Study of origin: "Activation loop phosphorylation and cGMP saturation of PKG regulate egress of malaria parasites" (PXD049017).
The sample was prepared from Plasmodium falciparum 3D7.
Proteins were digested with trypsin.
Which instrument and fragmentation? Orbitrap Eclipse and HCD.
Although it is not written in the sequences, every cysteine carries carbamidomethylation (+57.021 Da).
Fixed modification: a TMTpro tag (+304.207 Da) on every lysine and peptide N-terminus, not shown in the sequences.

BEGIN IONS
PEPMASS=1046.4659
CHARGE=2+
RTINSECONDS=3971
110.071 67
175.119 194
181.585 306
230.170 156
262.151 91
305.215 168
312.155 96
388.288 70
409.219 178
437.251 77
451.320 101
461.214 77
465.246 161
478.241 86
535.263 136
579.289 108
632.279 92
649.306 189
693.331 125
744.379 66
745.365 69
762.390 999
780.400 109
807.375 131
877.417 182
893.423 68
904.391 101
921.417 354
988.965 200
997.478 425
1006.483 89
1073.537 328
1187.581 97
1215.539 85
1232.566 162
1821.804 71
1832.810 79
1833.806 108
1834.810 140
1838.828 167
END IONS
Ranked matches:
- CNNNNPVDINGS(ph)FSR (0.99)
Monoisotopic mass: 2090.9166 Da; Precursor mass error: +0.3 ppm; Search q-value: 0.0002; Species: Plasmodium falciparum; Order taken from the database: P6-D8, I9-S12
Peak annotations: 175.119 is y1; 262.151 is y2; 409.219 is y3; 465.246 is b1; 579.289 is b2; 693.331 is b3; 807.375 is b4; 921.417 is b5; 1232.566 is b8; 478.241 is y4-H3PO4; 535.263 is y5-H3PO4; 649.306 is y6-H3PO4; 762.390 is y7-H3PO4; 877.417 is y8-H3PO4; 1073.537 is y10-H3PO4; 1187.581 is y11-H3PO4; 904.391 is b5-NH3; 1215.539 is b8-NH3; 437.251 is a1; 893.423 is a5; 997.478 is precursor-H3PO4++; 312.155 is int PVD; 305.215 is cleaved tag